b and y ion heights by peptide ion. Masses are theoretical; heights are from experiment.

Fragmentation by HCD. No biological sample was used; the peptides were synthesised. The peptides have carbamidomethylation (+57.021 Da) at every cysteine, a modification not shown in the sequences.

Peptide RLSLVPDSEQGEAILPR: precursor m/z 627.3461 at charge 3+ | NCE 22
175.119 / 2% "y1+"
270.192 / 1% "b2+"
272.172 / 20% "y2+"
285.192 / 1% "y5++"
333.719 / 1% "b6++"
349.713 / 1% "y6++"
357.224 / 1% "b3+"
378.224 / 1% "y7++"
385.256 / 26% "y3+"
434.748 / 1% "b8++"
442.253 / 9% "y8++"
470.309 / 5% "b4+"
498.340 / 17% "y4+"
499.269 / 3% "b9++"
506.775 / 1% "y9++"
550.291 / 1% "y10++"
563.299 / 6% "b10++"
569.377 / 100% "y5+"
591.809 / 12% "b11++"
656.331 / 43% "y12++"
691.849 / 21% "b13++"
698.420 / 8% "y6+"
705.865 / 1% "y13++"
748.391 / 11% "b14++"
755.441 / 35% "y7+"
781.457 / 7% "b7+"
804.933 / 5% "b15++"
805.923 / 1% "y15++"
868.489 / 6% "b8+"
883.500 / 13% "y8+"
997.531 / 12% "b9+"
1012.542 / 1% "y9+"
1099.574 / 1% "y10+"
1125.590 / 3% "b10+"
1182.611 / 1% "b11+"
1214.601 / 1% "y11+"
1311.654 / 1% "y12+"
1382.691 / 2% "b13+"

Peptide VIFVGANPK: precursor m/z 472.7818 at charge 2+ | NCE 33
147.113 / 43% "y1+"
213.160 / 61% "b2+"
244.166 / 69% "y2+"
358.208 / 22% "y3+"
360.228 / 13% "b3+"
429.246 / 7% "y4+"
486.267 / 77% "y5+"
585.336 / 44% "y6+"
732.404 / 100% "y7+"
845.488 / 5% "y8+"

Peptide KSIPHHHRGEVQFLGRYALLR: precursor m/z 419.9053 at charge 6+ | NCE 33
175.119 / 35% "y1+"
216.134 / 1% "b2+"
282.169 / 1% "b5++"
288.203 / 14% "y2+"
321.203 / 1% "y8+++"
329.218 / 2% "b3+"
350.698 / 1% "b6++"
370.226 / 1% "y9+++"
393.876 / 7% "b10+++"
396.248 / 1% "y6++"
401.287 / 5% "y3+"
424.759 / 100% "y7++"
426.271 / 2% "b4+"
426.899 / 13% "b11+++"
469.585 / 6% "b12+++"
472.324 / 5% "y4+"
481.301 / 38% "y8++"
497.278 / 3% "b8++"
554.835 / 14% "y9++"
563.330 / 3% "b5+"
575.310 / 1% "b15+++"
590.310 / 7% "b10++"
635.388 / 7% "y5+"
639.844 / 9% "b11++"
703.874 / 6% "b12++"
705.377 / 1% "b18+++"

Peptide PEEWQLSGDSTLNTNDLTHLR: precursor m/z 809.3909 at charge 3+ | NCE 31
175.119 / 29% "y1+"
227.103 / 85% "b2+"
288.203 / 17% "y2+"
320.200 / 4% "y5++"
356.145 / 100% "b3+"
425.262 / 27% "y3+"
434.735 / 4% "y7++"
485.259 / 10% "y8++"
526.310 / 33% "y4+"
542.225 / 19% "b4+"
598.823 / 5% "y10++"
639.394 / 27% "y5+"
649.347 / 5% "y11++"
670.283 / 37% "b5+"
692.863 / 6% "y12++"
754.421 / 26% "y6+"
778.887 / 9% "y14++"
783.367 / 34% "b6+"
822.403 / 30% "y15++"
868.464 / 48% "y7+"
870.399 / 12% "b7+"
878.945 / 17% "y16++"
942.974 / 14% "y17++"
969.511 / 43% "y8+"
1036.014 / 8% "y18++"
1042.448 / 12% "b9+"
1083.554 / 76% "y9+"
1100.535 / 9% "y19++"
1196.638 / 17% "y10+"
1230.527 / 6% "b11+"
1297.686 / 6% "y11+"
1384.718 / 7% "y12+"
1643.798 / 7% "y15+"

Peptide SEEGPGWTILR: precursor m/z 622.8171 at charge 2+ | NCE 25
175.119 / 15% "y1+"
217.082 / 100% "b2+"
288.203 / 16% "y2+"
344.711 / 1% "y5++"
346.124 / 25% "b3+"
401.287 / 12% "y3+"
403.146 / 17% "b4+"
421.748 / 43% "y7++"
450.259 / 20% "y8++"
500.199 / 1% "b5+"
502.335 / 61% "y4+"
514.780 / 27% "y9++"
557.220 / 2% "b6+"
579.301 / 3% "y10++"
688.414 / 14% "y5+"
743.299 / 6% "b7+"
745.436 / 10% "y6+"
842.488 / 54% "y7+"
844.347 / 1% "b8+"
899.510 / 59% "y8+"
957.431 / 1% "b9+"
1028.552 / 37% "y9+"
1070.515 / 1% "b10+"
1157.595 / 1% "y10+"

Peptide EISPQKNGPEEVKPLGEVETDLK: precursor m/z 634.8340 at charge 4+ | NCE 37
147.113 / 45% "y1+"
243.134 / 27% "b2+"
260.197 / 100% "y2+"
330.166 / 7% "b3+"
352.695 / 2% "y6++"
375.224 / 10% "y3+"
399.211 / 2% "b7++"
427.219 / 4% "b4+"
476.271 / 31% "y4+"
502.269 / 5% "y9++"
550.795 / 22% "y10++"
561.633 / 4% "y15+++"
605.314 / 37% "y5+"
614.843 / 13% "y11++"
661.353 / 2% "y18+++"
664.377 / 5% "y12++"
704.383 / 30% "y6+"
728.898 / 2% "y13++"
736.390 / 9% "y20+++"
765.401 / 6% "y21+++"
793.420 / 7% "y14++"
797.408 / 2% "b22+++"
833.425 / 8% "y7+"
841.946 / 5% "y15++"
852.452 / 2% "b16++"
854.437 / 4% "b8+"
870.457 / 6% "y16++"
890.447 / 49% "y8+"
927.478 / 9% "y17++"
951.489 / 5% "b9+"
991.526 / 8% "y18++"
1003.531 / 18% "y9+"
1100.583 / 93% "y10+"
1228.678 / 10% "y11+"
1308.643 / 2% "b12+"
1327.747 / 2% "y12+"

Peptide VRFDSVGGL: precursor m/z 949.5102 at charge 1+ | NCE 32
256.177 / 17% "b2+"
518.272 / 100% "b4+"
605.304 / 7% "b5+"
761.394 / 12% "b7+"
818.416 / 11% "b8+"